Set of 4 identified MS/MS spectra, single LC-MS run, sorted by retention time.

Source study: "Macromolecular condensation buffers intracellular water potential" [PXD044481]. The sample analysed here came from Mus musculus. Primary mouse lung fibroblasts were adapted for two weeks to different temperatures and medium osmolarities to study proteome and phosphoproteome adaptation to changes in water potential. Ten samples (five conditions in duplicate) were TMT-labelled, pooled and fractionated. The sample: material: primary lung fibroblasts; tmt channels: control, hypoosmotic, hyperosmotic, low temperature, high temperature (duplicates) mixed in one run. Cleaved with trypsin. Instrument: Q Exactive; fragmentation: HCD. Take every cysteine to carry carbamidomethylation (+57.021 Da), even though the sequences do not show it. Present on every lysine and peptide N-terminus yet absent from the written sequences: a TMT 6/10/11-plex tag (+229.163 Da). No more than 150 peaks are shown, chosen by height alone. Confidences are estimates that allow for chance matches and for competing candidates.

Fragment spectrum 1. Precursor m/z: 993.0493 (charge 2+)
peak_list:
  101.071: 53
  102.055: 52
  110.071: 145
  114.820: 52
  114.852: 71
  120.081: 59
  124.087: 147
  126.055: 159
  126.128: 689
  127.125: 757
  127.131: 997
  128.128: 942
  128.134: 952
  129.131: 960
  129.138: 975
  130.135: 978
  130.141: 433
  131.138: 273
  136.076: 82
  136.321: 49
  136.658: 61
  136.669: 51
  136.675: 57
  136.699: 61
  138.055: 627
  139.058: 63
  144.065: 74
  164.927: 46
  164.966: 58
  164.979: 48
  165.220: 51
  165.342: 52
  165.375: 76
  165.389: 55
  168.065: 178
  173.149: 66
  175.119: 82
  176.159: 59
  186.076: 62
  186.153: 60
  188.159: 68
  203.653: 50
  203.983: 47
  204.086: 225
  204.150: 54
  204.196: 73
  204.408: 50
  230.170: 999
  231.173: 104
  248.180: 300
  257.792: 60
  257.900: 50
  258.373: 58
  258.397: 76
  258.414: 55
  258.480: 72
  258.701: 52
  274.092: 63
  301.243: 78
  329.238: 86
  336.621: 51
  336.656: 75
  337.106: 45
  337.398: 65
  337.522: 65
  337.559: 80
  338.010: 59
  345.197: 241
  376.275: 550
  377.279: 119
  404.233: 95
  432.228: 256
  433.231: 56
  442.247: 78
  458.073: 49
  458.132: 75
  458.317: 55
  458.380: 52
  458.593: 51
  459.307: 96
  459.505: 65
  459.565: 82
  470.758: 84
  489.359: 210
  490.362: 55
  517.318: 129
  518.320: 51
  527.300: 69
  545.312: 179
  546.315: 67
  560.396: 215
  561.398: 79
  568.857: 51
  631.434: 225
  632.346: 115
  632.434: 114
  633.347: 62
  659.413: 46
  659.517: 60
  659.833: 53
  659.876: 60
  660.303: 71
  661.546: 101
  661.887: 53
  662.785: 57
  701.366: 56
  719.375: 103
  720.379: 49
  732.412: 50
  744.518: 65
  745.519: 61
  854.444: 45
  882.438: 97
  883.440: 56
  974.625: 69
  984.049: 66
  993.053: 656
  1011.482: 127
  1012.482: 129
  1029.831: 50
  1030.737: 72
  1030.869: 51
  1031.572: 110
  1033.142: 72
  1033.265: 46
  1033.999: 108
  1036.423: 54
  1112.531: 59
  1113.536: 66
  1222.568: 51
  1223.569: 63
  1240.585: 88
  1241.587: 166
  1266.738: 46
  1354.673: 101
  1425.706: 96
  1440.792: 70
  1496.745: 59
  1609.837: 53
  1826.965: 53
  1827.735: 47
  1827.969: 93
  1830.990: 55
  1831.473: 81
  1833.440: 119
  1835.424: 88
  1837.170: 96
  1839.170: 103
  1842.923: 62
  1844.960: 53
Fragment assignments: 376.275: y1 | 489.359: y2 | 560.396: y3 | 631.434: y4 | 744.518: y5 | 1440.792: y11 | 345.197: b1 | 432.228: b2 | 545.312: b3 | 632.346: b4 | 719.375: b5 | 882.438: b6 | 1011.482: b7 | 1112.531: b8 | 1241.587: b9 | 1354.673: b10 | 1425.706: b11 | 1496.745: b12 | 527.300: b3-18 | 701.366: b5-18 | 1223.569: b9-18 | 404.233: a2 | 517.318: a3 | 854.444: a6 | 984.049: precursor-18^2 | 102.055: immonium E | 136.076: immonium Y | 230.170: intact tag | 126.128: reporter ion | 127.125: reporter ion | 127.131: reporter ion | 128.128: reporter ion | 128.134: reporter ion | 129.131: reporter ion | 129.138: reporter ion | 130.135: reporter ion | 130.141: reporter ion | 131.138: reporter ion | 231.173: intact tag isotope | 377.279: y1 isotope | 433.231: b2 isotope | 490.362: y2 isotope | 518.320: a3 isotope | 546.315: b3 isotope | 561.398: y3 isotope | 632.434: y4 isotope | 633.347: b4 isotope | 720.379: b5 isotope | 745.519: y5 isotope | 883.440: b6 isotope | 1012.482: b7 isotope | 1113.536: b8 isotope
Call: DSISSYETQ[Deamidated]IAALK, probability 0.85

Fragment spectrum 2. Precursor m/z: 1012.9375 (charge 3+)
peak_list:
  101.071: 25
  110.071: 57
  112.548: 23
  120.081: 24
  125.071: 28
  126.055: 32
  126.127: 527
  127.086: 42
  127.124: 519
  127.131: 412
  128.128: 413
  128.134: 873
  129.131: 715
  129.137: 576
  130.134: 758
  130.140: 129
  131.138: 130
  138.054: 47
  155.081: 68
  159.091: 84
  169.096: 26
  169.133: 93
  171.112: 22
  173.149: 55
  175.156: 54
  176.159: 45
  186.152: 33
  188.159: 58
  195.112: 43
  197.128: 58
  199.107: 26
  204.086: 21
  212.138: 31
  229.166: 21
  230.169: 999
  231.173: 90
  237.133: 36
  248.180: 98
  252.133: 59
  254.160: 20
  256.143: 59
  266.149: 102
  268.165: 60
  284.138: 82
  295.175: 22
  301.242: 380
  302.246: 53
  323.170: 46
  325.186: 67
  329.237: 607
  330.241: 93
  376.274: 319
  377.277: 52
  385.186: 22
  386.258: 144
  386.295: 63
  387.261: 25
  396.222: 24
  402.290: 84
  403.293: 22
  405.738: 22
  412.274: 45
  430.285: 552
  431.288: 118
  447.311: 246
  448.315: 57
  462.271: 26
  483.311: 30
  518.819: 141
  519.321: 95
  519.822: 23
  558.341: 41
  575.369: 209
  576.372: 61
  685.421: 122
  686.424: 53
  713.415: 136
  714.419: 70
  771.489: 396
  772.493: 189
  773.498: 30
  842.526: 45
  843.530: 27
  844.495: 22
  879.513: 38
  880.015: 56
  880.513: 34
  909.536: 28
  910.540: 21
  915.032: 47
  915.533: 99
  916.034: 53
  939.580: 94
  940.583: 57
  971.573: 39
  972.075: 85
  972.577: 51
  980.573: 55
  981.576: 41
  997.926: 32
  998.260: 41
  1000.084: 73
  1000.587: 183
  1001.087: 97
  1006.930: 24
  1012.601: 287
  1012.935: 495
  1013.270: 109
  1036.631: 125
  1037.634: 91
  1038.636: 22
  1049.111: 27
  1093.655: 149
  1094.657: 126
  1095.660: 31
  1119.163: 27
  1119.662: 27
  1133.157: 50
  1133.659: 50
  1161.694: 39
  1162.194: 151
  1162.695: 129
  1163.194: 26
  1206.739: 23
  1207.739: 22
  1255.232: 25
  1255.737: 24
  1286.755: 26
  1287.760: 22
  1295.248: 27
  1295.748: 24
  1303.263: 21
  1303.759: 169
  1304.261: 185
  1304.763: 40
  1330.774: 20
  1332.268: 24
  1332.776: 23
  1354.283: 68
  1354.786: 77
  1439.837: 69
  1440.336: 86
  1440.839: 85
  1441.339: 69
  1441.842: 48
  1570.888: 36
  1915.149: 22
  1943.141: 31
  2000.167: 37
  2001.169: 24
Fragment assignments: 376.274: y1 | 447.311: y2 | 575.369: y3 | 771.489: y5 | 842.526: y6 | 939.580: y7 | 1036.631: y8 | 518.819: y8^2 | 1206.739: y10 | 1161.694: y22^2 | 1303.263: y24^2 | 329.237: b1 | 430.285: b2 | 713.415: b4 | 909.536: b6 | 980.573: b7 | 1093.655: b8 | 879.513: b15^2 | 915.032: b16^2 | 971.573: b17^2 | 1000.084: b18^2 | 558.341: y3-17 | 412.274: b2-18 | 301.242: a1 | 402.290: a2 | 685.421: a4 | 127.086: internal-GP-28 | 155.081: internal-GP | 169.096: internal-PA | 169.133: internal-PV-28 | 171.112: internal-VA | 195.112: internal-PP | 197.128: internal-PV | 199.107: internal-TP | 252.133: internal-GPP | 254.160: internal-PR | 256.143: internal-PW-28 | 266.149: internal-PPA | 268.165: internal-PVA | 284.138: internal-PW | 323.170: internal-GPPA | 325.186: internal-PVQ | 385.186: internal-TPW | 396.222: internal-APVQ | 462.271: internal-PPAPV | 101.071: immonium Q | 159.091: immonium W | 230.169: intact tag | 126.127: reporter ion | 127.124: reporter ion | 127.131: reporter ion | 128.128: reporter ion | 128.134: reporter ion | 129.131: reporter ion | 129.137: reporter ion | 130.134: reporter ion | 130.140: reporter ion | 131.138: reporter ion | 231.173: intact tag isotope | 302.246: a1 isotope | 330.241: b1 isotope | 377.277: y1 isotope | 403.293: a2 isotope | 431.288: b2 isotope | 448.315: y2 isotope | 519.321: y8^2 isotope | 519.822: y8^2 2nd isotope | 576.372: y3 isotope | 686.424: a4 isotope | 714.419: b4 isotope | 772.493: y5 isotope | 773.498: y5 2nd isotope | 843.530: y6 isotope | 880.015: b15^2 isotope | 880.513: b15^2 2nd isotope | 910.540: b6 isotope | 915.533: b16^2 isotope | 916.034: b16^2 2nd isotope | 940.583: y7 isotope | 972.075: b17^2 isotope | 972.577: b17^2 2nd isotope | 981.576: b7 isotope | 1000.587: b18^2 isotope | 1001.087: b18^2 2nd isotope | 1037.634: y8 isotope | 1038.636: y8 2nd isotope | 1094.657: b8 isotope | 1095.660: b8 2nd isotope | 1162.194: y22^2 isotope | 1162.695: y22^2 2nd isotope | 1163.194: y22^2 3rd isotope | 1207.739: y10 isotope | 1303.759: y24^2 isotope | 1304.261: y24^2 2nd isotope | 1304.763: y24^2 3rd isotope
Call: VTPWPVALPRPTAAAALGPPAPVQAK selected as M+2, probability 0.99

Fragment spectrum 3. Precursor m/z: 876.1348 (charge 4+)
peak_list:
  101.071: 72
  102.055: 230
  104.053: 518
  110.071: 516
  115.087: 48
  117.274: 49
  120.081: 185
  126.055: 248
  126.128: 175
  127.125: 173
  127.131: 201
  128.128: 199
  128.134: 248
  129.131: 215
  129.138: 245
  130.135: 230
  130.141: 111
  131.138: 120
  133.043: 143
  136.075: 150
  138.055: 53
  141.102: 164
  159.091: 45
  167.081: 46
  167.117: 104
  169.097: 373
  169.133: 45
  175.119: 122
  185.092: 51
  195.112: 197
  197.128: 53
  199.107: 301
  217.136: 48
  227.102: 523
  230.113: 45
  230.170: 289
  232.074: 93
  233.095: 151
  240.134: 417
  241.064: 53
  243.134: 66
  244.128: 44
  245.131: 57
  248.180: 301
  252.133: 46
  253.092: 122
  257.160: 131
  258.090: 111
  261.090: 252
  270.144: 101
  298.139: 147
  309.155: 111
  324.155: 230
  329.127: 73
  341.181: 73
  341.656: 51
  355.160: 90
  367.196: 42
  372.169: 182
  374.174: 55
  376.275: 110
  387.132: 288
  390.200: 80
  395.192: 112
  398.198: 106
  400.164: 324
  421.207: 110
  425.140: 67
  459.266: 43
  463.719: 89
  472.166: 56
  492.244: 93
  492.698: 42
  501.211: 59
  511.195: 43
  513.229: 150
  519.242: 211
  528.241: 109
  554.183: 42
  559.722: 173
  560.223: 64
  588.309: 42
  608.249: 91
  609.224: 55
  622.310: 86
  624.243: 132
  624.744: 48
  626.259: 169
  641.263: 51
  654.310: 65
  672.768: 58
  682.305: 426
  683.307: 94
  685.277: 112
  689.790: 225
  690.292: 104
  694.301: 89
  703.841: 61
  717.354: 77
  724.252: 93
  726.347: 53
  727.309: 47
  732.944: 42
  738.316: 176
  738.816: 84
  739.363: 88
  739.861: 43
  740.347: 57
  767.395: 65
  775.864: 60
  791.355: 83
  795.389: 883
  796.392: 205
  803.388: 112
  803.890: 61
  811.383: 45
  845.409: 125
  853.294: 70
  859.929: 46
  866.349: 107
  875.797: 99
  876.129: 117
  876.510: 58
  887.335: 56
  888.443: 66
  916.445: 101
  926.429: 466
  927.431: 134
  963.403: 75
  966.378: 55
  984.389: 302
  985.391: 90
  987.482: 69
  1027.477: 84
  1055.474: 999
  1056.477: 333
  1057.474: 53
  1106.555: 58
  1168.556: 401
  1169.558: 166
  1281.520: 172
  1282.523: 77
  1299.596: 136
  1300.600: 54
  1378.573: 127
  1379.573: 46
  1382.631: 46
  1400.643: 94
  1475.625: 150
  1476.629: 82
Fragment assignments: 513.229: y4 | 685.277: y6 | 887.335: y8 | 984.389: y9 | 492.698: y9^2 | 1281.520: y12 | 641.263: y12^2 | 1378.573: y13 | 689.790: y13^2 | 1475.625: y14 | 738.316: y14^2 | 390.200: b1 | 519.242: b2 | 682.305: b3 | 795.389: b4 | 926.429: b5 | 1055.474: b6 | 1168.556: b7 | 1299.596: b8 | 1400.643: b9 | 243.134: y2-18 | 966.378: y9-18 | 1382.631: b9-18 | 654.310: a3 | 767.395: a4 | 1027.477: a6 | 141.102: internal-PA-28 | 167.081: internal-PS-18 | 167.117: internal-PP-28 | 169.097: internal-PA | 185.092: internal-PS | 195.112: internal-PP | 199.107: internal-TP | 217.136: internal-LM-28 | 227.102: internal-PE | 232.074: internal-AC | 233.095: internal-MT | 240.134: internal-PAA | 245.131: internal-LM | 252.133: internal-TPA-18 | 253.092: internal-DH | 258.090: internal-CP | 261.090: internal-ME | 270.144: internal-TPA | 298.139: internal-PEA | 324.155: internal-PEP | 329.127: internal-ACP | 341.181: internal-TPAA | 374.174: internal-LME | 387.132: internal-CPE | 395.192: internal-PPEA | 400.164: internal-PAAC | 421.207: internal-PEPP | 425.140: internal-DGDH | 472.166: internal-PSDGD | 492.244: internal-PPPEA | 609.224: internal-PSDGDH | 626.259: internal-PAACPE | 102.055: immonium E | 104.053: immonium M | 110.071: immonium H | 133.043: immonium C(cam) | 136.075: immonium Y | 230.170: intact tag | 126.128: reporter ion | 127.125: reporter ion | 127.131: reporter ion | 128.128: reporter ion | 128.134: reporter ion | 129.131: reporter ion | 129.138: reporter ion | 130.135: reporter ion | 130.141: reporter ion | 131.138: reporter ion | 683.307: b3 isotope | 690.292: y13^2 isotope | 738.816: y14^2 isotope | 796.392: b4 isotope | 927.431: b5 isotope | 985.391: y9 isotope | 1056.477: b6 isotope | 1057.474: b6 2nd isotope | 1169.558: b7 isotope | 1282.523: y12 isotope | 1300.600: b8 isotope | 1379.573: y13 isotope | 1476.629: y14 isotope
Call: CEYLMELMTPAACPEPPPEAPSDGDHDEL selected as M+1, probability 0.99

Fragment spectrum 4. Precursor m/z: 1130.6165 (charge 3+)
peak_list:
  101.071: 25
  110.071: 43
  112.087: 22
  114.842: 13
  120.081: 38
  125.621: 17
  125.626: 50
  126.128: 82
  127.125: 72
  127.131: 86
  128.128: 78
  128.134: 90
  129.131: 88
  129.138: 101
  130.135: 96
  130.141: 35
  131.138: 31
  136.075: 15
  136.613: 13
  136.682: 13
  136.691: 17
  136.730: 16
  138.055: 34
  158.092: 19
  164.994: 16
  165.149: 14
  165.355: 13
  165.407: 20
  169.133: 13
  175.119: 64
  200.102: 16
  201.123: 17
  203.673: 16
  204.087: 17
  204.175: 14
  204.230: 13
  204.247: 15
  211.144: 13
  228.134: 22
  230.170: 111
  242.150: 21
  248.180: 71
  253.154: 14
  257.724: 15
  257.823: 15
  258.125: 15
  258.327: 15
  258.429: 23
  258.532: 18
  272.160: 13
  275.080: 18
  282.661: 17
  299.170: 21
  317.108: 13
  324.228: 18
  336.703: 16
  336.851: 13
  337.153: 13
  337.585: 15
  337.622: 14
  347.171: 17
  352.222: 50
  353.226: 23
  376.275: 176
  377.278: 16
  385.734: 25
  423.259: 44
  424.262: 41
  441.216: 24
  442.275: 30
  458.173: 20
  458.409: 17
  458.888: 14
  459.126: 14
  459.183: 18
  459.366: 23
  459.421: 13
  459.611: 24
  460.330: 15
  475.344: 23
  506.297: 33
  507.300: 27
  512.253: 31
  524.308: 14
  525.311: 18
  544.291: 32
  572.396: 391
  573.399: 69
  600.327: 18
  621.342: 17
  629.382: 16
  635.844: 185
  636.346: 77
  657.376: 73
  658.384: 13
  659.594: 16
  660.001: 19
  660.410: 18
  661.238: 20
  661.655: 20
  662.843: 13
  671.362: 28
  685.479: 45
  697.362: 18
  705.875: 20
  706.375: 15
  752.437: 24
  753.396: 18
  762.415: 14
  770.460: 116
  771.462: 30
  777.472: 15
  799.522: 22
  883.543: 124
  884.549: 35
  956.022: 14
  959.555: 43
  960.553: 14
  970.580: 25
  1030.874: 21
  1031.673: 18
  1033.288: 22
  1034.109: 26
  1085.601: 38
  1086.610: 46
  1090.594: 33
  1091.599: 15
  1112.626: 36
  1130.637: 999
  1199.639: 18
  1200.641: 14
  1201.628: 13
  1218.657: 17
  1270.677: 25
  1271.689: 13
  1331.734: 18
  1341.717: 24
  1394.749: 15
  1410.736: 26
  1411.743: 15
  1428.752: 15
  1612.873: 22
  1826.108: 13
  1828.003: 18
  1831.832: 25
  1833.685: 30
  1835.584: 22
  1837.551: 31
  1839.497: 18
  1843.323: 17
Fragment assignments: 376.275: y1 | 475.344: y2 | 572.396: y3 | 685.479: y4 | 799.522: y5 | 959.555: y6 | 1090.594: y7 | 1218.657: y8 | 1331.734: y9 | 544.291: b3 | 657.376: b4 | 770.460: b5 | 883.543: b6 | 970.580: b7 | 1085.601: b8 | 1199.639: b9 | 1270.677: b10 | 1341.717: b11 | 1428.752: b12 | 1612.873: b14 | 1201.628: y8-17 | 1410.736: b12-18 | 629.382: a4 | 200.102: internal-QA | 201.123: internal-LS | 211.144: internal-LP | 228.134: internal-VQ | 242.150: internal-QI | 272.160: internal-ASL | 275.080: internal-CN | 299.170: internal-AVQ | 317.108: internal-SDN | 347.171: internal-QAF | 101.071: immonium Q | 120.081: immonium F | 230.170: intact tag | 126.128: reporter ion | 127.125: reporter ion | 127.131: reporter ion | 128.128: reporter ion | 128.134: reporter ion | 129.131: reporter ion | 129.138: reporter ion | 130.135: reporter ion | 130.141: reporter ion | 131.138: reporter ion | 377.278: y1 isotope | 573.399: y3 isotope | 658.384: b4 isotope | 771.462: b5 isotope | 884.549: b6 isotope | 960.553: y6 isotope | 1086.610: b8 isotope | 1091.599: y7 isotope | 1200.641: b9 isotope | 1271.689: b10 isotope | 1411.743: b12-18 isotope
Call: GEQILLSDNAASLAVQAFLQMCNLPVK selected as M+1, probability 0.98